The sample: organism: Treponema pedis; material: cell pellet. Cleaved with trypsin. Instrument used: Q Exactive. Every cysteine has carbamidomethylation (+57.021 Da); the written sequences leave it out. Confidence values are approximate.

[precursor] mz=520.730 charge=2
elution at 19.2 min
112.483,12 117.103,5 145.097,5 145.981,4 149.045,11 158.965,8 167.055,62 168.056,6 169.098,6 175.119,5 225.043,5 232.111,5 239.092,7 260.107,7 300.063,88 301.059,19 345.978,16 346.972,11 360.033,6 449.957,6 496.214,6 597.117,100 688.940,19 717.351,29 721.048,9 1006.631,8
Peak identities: 175.119 [y1]; 496.214 [y4]; 260.107 [b2]; 717.351 [y7-CH4SO]; 232.111 [a2]
Sequences that fit:
#1 VCADVSM(ox)SR - 90%
Modifications: oxidation on M7; Monoisotopic mass: 1039.4427 Da; Cleavages seen: 3 of 8; Order not fixed by the main ion series: V1-C2, A3-V5, S6-S8